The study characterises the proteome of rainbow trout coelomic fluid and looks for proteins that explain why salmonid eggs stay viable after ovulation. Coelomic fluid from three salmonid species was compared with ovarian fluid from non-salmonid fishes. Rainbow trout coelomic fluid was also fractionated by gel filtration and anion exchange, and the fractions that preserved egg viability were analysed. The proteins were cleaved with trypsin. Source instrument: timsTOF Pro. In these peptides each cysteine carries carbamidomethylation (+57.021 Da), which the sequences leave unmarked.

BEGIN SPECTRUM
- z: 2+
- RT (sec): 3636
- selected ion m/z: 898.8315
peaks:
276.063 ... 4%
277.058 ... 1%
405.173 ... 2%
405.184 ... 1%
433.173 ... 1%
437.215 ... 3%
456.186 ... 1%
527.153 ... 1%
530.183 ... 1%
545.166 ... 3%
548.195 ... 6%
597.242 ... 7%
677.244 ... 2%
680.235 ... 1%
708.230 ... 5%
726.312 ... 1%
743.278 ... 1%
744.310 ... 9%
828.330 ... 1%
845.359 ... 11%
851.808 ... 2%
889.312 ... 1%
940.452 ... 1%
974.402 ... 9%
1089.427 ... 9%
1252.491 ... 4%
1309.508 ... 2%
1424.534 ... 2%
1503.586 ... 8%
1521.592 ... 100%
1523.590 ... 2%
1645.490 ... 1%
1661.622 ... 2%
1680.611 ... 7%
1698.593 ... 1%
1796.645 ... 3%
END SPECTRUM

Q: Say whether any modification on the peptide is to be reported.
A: No modification to report.

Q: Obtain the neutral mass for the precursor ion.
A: Computed: 1795.648 Da. Method: (m/z − 1.00728) × 2.

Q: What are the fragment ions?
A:
y3: 437.215
y4: 597.242
y5: 744.310
y6: 845.359
y7: 974.402
y8: 1089.427
y9: 1252.491
y10: 1309.508
y11: 1424.534
y12: 1521.592
b2: 276.063
b5: 545.166
b6: 708.230
y5-H2O: 726.312
y6-NH3: 828.330
y12-H2O: 1503.586
b5-H2O: 527.153
a6: 680.235
precursor: 1796.645
internal-PDGY: 433.173
internal-PDGYD: 548.195
internal-PDGYDE: 677.244

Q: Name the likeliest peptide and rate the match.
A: DCPDGYDETFCFDR
Assignment confidence: firm, 99%
Lower-ranked matches: none in contention

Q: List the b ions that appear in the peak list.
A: b2, b5 and b6.

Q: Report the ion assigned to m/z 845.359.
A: The signal at m/z 845.359 corresponds to y6, namely the last 6 residues (TFCFDR), charge 1+.

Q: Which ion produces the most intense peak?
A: Peak m/z 1521.592 -> y12: the last 12 residues (PDGYDETFCFDR), charge 1+.